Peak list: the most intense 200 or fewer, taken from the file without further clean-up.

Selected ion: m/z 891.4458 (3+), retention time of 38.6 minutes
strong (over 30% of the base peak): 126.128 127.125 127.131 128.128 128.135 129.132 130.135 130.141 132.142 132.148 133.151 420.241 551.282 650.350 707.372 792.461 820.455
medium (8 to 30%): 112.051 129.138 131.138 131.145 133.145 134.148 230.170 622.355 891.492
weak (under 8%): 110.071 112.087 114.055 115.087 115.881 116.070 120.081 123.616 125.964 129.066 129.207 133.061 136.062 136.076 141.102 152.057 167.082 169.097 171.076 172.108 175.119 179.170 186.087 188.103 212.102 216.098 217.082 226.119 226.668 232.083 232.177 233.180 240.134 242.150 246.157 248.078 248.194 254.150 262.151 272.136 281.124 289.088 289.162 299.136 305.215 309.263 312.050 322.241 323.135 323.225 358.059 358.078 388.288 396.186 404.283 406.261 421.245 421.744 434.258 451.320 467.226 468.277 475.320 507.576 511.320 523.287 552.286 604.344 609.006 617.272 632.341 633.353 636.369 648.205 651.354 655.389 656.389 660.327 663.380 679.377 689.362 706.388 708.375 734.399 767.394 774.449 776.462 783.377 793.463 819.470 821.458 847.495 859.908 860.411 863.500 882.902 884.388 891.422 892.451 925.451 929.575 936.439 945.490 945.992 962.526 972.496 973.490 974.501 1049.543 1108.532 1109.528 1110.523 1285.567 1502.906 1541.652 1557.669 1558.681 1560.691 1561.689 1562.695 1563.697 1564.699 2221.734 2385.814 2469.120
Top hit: [+42.0106]-AGQPAATGSPSADK[+304.2071]DGMEPNVVAR
Posterior probability: 90%
Not ruled out: none
Modifications: acetylation on the N-terminus and a TMTpro tag on K14
Formula: C105[13C]7H183N31[15N]2O40S
Calculated monoisotopic mass: 2671.3196 Da
Mass error: -1.5 ppm
Bond coverage: 10 of 23
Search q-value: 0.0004
Neutral mass: 2671.316 Da
Residues whose order the peaks leave open: A6-S9, P10-D15, G16-E18, P19-V22
Assigned peaks:
175.119 y1
246.157 y2
655.389 y6
972.496 y9
945.490 y15++
114.055 b1
171.076 b2
299.136 b3
396.186 b4
467.226 b5
281.124 b3-H2O
936.439 b17-NH3++
112.087 R-NH3 immonium
305.215 tag ion
126.128 tag reporter
127.125 tag reporter
127.131 tag reporter
128.128 tag reporter
128.135 tag reporter
129.132 tag reporter
129.138 tag reporter
130.135 tag reporter
130.141 tag reporter
131.138 tag reporter
131.145 tag reporter
132.142 tag reporter
132.148 tag reporter
133.145 tag reporter
133.151 tag reporter
134.148 tag reporter
656.389 y6 isotope
945.992 y15++ isotope

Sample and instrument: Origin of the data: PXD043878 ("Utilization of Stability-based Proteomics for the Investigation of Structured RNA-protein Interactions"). The sample was prepared from Homo sapiens. Sample conditions: strain: LNCaP; material: nuclear lysate. The proteins underwent trypsin digestion. The fragmentation method was HCD, and the measurements were made on Orbitrap Exploris 480.